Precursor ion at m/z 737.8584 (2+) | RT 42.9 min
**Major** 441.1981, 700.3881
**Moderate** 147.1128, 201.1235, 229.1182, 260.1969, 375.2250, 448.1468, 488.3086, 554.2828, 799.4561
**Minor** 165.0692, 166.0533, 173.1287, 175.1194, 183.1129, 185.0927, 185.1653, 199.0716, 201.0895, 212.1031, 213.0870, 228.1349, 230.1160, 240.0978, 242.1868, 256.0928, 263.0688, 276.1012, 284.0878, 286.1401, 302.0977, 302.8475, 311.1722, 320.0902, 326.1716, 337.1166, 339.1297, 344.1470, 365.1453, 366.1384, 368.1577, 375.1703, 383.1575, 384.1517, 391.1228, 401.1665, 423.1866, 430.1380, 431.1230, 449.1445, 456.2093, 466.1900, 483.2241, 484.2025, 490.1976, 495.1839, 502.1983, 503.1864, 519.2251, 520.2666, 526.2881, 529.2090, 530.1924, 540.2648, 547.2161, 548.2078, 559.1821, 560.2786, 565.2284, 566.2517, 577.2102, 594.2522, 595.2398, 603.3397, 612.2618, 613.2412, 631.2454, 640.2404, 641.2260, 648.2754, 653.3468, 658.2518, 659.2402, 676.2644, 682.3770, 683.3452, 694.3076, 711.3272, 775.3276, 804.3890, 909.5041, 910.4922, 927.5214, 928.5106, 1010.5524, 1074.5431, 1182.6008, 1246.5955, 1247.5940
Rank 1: VEGDM[+15.9949]QVPDLDIK (confident)
Monoisotopic mass: 1473.7021 Da
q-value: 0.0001
Protein's organism: Homo sapiens
Peak identities:
700.3881  y6
441.1981  PDLD internal
201.1235  a2
260.1969  y2
488.3086  y4
799.4561  y7
229.1182  b2
147.1128  y1
554.2828  PDLDI internal
448.1468  GDM[+15.9949]Q internal
375.2250  y3
276.1012  M[+15.9949]Q internal
213.0870  PD internal
910.4922  y8-NH3
320.0902  GDM[+15.9949] internal
1182.6008  y11-CH4SO
375.1703  M[+15.9949]QV internal
326.1716  PDL internal
676.2644  b6
603.3397  y5
284.0878  EGD-H2O internal
401.1665  b4
612.2618  b6-CH4SO
682.3770  y6-H2O
1010.5524  y9-CH4SO
530.1924  b5-H2O
927.5214  y8
263.0688  DM[+15.9949] internal
658.2518  b6-H2O
1247.5940  y11 M+1
659.2402  b6-NH3
1246.5955  y11
302.0977  EGD internal
484.2025  b5-CH4SO
286.1401  b3
711.3272  b7-CH4SO
909.5041  y8-H2O
775.3276  b7
548.2078  b5
228.1349  QV internal
242.1868  y2-H2O
344.1470  DLD internal
383.1575  b4-H2O
1074.5431  y9
490.1976  DM[+15.9949]QV internal
185.0927  PD-CO internal

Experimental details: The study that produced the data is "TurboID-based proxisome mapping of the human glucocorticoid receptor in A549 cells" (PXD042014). The sample was obtained from Homo sapiens. Recorded for this sample: strain: A549; material: cells; extract: streptavidin pull-down of biotinylated proteins. The protease used was trypsin. Acquisition details: instrument Q Exactive HF, fragmentation HCD.